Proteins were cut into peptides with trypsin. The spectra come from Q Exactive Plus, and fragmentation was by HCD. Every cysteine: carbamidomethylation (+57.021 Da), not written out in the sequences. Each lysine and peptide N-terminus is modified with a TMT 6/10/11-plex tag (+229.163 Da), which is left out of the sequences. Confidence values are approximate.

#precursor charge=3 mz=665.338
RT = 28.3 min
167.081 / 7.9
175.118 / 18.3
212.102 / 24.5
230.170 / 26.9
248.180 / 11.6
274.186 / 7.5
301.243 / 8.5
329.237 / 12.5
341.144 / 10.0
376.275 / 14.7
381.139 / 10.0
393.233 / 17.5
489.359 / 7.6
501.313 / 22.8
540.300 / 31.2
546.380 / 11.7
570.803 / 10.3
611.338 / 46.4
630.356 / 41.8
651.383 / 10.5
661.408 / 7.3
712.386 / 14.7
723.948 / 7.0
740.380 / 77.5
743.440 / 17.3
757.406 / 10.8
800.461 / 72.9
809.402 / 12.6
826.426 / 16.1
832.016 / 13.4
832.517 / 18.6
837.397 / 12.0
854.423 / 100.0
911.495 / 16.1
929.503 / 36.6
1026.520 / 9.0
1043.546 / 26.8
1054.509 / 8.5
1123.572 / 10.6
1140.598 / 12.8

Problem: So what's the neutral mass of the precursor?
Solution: Taking the proton mass 1.00728 off the m/z and then multiplying by 3 gives 1992.992 Da.

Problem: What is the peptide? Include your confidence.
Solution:
1) YFAENPNEGLENLVR (confidence 0.90)

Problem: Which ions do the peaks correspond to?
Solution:
y1 175.118
internal NP 212.102
intact tag 230.170
y2 274.186
internal ENP 341.144
b1 393.233
y4 501.313
b2 540.300
y10++ 570.803
b3 611.338
y5 630.356
a4 712.386
b4 740.380
y6 743.440
y7 800.461
a5 826.426
b5-NH3 837.397
b5 854.423
y8-H2O 911.495
y8 929.503
y9-NH3 1026.520
y9 1043.546
y10-NH3 1123.572
y10 1140.598

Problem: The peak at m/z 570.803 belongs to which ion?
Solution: m/z 570.803: y10++, the last 10 residues (PNEGLENLVR), charge 2+.